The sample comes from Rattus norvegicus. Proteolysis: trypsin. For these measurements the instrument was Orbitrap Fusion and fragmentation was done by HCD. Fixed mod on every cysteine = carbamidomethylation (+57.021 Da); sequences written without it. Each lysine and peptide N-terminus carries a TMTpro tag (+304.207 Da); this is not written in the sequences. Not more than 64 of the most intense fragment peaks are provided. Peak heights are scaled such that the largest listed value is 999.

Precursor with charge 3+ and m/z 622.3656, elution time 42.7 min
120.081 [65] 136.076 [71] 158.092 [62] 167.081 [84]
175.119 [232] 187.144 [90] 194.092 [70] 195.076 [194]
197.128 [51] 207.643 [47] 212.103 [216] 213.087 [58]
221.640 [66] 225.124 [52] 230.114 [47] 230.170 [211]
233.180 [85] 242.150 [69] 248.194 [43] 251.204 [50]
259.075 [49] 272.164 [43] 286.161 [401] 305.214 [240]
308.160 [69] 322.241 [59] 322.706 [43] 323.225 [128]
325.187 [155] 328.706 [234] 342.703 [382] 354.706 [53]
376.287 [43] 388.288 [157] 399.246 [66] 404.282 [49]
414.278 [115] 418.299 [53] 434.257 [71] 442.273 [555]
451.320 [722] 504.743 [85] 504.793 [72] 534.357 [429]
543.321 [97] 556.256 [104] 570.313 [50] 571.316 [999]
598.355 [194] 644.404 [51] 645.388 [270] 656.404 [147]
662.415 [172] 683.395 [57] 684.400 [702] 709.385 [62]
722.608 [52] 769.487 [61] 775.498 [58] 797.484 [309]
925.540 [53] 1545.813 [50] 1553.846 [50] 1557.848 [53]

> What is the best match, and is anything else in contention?
HEIIQTLQM[Oxidation]K
Confidence: secure

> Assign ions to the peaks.
212.103	int QT-H2O
221.640	b1 2+
230.114	int QT
242.150	int IQ
286.161	b2 2+
305.214	cleaved tag
342.703	b3 2+
399.246	b4 2+
414.278	a1
442.273	b1
451.320	y1
504.793	b6-H2O 2+
534.357	y2-CH4SO
543.321	a2
571.316	b2
598.355	y2
656.404	a3
662.415	y3-CH4SO
684.400	b3
709.385	y3-NH3
769.487	a4
775.498	y4-CH4SO
797.484	b4
925.540	b5

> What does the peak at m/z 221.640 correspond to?
The signal at m/z 221.640 corresponds to b1 2+, namely the first residue (H), charge 2+.

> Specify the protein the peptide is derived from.
Methanethiol oxidase (Selenbp1, Q8VIF7), residues 236 to 245.

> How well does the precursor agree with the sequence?
Theoretical m/z 622.3652; mass error +0.7 ppm.